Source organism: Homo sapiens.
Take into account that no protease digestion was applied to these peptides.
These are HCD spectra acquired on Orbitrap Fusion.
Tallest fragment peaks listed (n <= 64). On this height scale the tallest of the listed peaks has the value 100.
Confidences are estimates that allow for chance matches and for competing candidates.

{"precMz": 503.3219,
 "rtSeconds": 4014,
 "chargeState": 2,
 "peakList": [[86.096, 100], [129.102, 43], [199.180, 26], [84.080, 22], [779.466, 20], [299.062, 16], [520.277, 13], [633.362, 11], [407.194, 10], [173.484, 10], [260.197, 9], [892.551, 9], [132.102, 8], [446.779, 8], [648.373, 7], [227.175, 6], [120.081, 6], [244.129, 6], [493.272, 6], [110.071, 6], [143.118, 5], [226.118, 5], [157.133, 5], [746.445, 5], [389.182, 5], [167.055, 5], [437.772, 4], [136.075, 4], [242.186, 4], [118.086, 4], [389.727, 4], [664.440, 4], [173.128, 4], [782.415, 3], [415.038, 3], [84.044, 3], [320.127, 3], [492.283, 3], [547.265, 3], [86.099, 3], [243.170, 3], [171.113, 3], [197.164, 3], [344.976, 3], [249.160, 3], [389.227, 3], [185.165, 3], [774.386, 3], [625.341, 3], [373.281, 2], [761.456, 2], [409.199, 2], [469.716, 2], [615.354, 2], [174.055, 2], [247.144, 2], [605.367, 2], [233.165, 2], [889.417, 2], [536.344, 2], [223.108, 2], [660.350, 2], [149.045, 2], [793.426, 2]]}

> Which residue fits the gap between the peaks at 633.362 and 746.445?
A residue mass of 113.084, that of leucine or isoleucine (L/I), matches the observed gap of 113.083.

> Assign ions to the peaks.
132.102 (y1 +L), 260.197 (y2 +K), 373.281 (y3 +I), 536.344 (y4 +Y), 664.440 (y5 +K), 779.466 (y6 +D), 892.551 (y7 +I), 446.779 (y7++), 227.175 (b2 +II), 633.362 (b5 +DKY), 746.445 (b6 +I), 437.772 (b7++ +K), 242.186 (y2-H2O), 243.170 (y2-NH3), 761.456 (y6-H2O), 615.354 (b5-H2O), 199.180 (a2), 605.367 (a5), 244.129 (int DK), 407.194 (int DKY), 520.277 (int IDKY), 84.080 (K-NH3 immonium), 86.096 (L/I immonium), 136.075 (Y immonium)

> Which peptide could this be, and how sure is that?
IIDKYIKL
Conf.: secure, 99%

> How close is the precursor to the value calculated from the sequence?
The calculated m/z comes out at 503.3208, for an error of +2.2 ppm.

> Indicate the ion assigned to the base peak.
The peak at m/z 86.096 is assigned to L/I immonium, which represents the immonium ion of leucine or isoleucine.

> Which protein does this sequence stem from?
All-trans-retinol 13,14-reductase (RETSAT, Q6NUM9), residues 190 to 197.